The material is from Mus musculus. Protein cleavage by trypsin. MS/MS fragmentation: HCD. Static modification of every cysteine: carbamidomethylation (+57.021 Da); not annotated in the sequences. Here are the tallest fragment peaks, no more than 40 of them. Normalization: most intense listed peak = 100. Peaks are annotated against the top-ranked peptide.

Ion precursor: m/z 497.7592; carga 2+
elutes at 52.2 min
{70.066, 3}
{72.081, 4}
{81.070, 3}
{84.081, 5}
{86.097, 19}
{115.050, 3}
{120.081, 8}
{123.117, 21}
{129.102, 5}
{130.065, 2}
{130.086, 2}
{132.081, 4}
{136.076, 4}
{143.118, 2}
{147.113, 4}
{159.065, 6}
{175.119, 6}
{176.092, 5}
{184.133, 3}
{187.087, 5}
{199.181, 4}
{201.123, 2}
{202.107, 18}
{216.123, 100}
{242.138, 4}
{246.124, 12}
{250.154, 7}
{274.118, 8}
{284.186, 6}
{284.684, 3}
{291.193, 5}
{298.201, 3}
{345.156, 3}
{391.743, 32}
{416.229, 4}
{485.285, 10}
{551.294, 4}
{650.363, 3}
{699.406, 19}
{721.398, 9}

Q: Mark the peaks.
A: 175.119 (y1), 551.294 (y4), 650.363 (y5), 721.398 (y6), 274.118 (b2), 345.156 (b3), 246.124 (a2), 72.081 (immonium V), 120.081 (immonium F)

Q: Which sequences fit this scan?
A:
* SWAVQTFR [0.98]

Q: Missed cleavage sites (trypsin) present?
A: None were missed.

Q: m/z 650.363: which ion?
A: Ion y5 is the peak at m/z 650.363: the last 5 residues (VQTFR), charge 1+.

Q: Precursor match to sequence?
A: m/z calculated: 497.7589. Resulting error: +0.6 ppm.